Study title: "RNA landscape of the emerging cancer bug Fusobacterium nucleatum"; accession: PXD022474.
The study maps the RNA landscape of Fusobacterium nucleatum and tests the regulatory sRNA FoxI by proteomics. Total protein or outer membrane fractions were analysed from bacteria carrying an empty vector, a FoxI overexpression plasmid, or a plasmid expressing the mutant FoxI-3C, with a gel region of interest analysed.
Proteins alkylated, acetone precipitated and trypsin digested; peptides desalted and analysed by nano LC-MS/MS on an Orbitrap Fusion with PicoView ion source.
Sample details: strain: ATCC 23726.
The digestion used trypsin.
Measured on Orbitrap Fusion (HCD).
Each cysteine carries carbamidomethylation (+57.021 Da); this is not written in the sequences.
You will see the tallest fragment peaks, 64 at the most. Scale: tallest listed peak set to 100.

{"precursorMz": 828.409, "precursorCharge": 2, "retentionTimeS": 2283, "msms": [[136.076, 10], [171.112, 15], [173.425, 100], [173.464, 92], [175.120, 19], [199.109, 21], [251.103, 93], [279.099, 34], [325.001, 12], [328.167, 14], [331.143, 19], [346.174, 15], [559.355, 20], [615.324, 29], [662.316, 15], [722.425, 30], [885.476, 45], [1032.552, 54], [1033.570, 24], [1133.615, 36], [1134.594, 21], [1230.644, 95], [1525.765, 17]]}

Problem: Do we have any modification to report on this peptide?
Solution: No.

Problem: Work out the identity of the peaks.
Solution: y1 +R 175.120 | y5 559.355 | y6 +Y 722.425 | y7 +Y 885.476 | y8 +F 1032.552 | y9 +T 1133.615 | y10 +P 1230.644 | b2 +DY 279.099 | a2 251.103 | int. PT-CO 171.112 | int. PT 199.109 | int. FPT-H2O 328.167 | int. FPT 346.174 | immonium Y 136.076

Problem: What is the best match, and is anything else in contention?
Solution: DYFPTFYYSLALR
Certainty: 0.99

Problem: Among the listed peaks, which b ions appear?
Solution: b2.

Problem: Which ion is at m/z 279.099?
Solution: The annotation at m/z 279.099 is b2, which stands for the first 2 residues (DY), charge 1+.

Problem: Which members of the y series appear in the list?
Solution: y1, y5, y6, y7, y8, y9 and y10.

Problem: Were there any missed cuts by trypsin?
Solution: No site was missed.